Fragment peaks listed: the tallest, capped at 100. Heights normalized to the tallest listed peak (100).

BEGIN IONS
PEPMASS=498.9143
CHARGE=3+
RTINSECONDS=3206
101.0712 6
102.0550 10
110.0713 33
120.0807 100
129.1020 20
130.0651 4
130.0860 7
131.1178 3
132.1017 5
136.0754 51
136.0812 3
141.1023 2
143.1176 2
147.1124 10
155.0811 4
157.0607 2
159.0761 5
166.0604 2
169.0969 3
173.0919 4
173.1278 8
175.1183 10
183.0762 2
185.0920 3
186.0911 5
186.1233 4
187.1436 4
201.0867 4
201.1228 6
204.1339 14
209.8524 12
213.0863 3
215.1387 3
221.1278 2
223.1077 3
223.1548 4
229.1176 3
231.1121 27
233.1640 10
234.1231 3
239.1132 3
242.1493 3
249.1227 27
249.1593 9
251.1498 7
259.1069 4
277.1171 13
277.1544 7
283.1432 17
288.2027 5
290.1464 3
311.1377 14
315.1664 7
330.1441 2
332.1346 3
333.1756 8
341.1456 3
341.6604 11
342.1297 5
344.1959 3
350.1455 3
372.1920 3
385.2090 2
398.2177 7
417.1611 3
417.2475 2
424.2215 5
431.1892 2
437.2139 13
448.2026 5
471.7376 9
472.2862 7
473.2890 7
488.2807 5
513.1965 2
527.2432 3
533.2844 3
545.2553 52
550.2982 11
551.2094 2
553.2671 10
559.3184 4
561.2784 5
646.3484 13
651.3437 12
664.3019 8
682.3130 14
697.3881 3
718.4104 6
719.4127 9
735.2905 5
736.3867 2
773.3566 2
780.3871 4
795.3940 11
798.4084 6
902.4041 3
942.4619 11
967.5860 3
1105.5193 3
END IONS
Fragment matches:
147.1124 y1 +K
204.1339 y2 +G
333.1756 y3 +E
448.2026 y4 +D
545.2553 y5 +P
682.3130 y6 +H
341.6604 y6++
795.3940 y7 +L
942.4619 y8 +F
471.7376 y8++
1105.5193 y9 +Y
277.1171 b2 +EF
553.2671 b4 +IY
129.1020 y1-H2O
130.0860 y1-NH3
186.1233 y2-H2O
315.1664 y3-H2O
527.2432 y5-H2O
664.3019 y6-H2O
259.1069 b2-H2O
372.1920 b3-H2O
102.0550 a1
249.1227 a2
185.0920 internal-PD-CO
213.0863 internal-PD
223.1548 internal-LH-CO
249.1593 internal-IY-CO
251.1498 internal-LH
277.1544 internal-IY
283.1432 internal-YF-CO
311.1377 internal-YF
342.1297 internal-PDE
350.1455 internal-HPD
398.2177 internal-FLH
424.2215 internal-FIY
561.2784 internal-YFLH
110.0713 imm(H)
120.0807 imm(F)
136.0754 imm(Y)
Suggested sequence: EFIYFLHPDEGK
Assignment confidence: 99%
Precursor mass error: +1.3 ppm
Explained intensity: 64%
Stretches of unproven order: E1-F2
Likely also present: EAFTLFDR/2 at m/z 499.75, with y1 175.1183, b2 201.0867, y2 290.1464, y3 437.2139, y4 550.2982, y5 651.3437, y6 798.4084

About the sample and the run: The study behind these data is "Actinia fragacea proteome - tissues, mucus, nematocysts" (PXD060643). The sample is from Actinia fragacea. Digestion of the proteins employed trypsin. Measurements were performed with Q Exactive HF as the instrument.